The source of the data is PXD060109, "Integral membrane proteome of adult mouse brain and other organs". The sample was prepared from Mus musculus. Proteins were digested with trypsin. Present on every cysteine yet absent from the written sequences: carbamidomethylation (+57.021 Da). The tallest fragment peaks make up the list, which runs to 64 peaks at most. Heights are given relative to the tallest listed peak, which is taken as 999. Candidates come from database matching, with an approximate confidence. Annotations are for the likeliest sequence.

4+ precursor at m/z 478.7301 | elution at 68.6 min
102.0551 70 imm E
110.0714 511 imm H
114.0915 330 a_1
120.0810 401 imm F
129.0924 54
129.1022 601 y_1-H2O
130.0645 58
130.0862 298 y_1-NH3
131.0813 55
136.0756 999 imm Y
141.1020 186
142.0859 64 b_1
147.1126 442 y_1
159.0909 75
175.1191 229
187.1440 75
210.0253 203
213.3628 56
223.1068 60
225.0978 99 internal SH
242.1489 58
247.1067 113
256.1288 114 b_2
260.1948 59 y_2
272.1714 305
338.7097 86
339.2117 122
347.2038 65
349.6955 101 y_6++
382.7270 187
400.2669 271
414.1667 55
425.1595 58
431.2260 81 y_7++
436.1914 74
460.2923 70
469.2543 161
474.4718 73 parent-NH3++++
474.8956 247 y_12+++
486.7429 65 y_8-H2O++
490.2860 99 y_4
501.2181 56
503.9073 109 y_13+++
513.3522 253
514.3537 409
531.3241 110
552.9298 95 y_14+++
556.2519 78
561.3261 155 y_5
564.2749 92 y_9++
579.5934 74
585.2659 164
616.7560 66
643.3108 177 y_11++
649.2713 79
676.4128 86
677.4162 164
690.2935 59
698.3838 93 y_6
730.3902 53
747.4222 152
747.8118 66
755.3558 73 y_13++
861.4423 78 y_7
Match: (fo)-LNFSHGTHEYHAETIK [90%]
Modified residues: formylation on the N-terminus; Elemental formula: C85H122N24O27; Precursor mass error: +0.1 ppm; Intensity explained: 55%; Bond coverage: 12 of 15; Neutral mass: 1910.891 Da; Order not shown by the fragments: G6-T7, H8-E9, E13-T14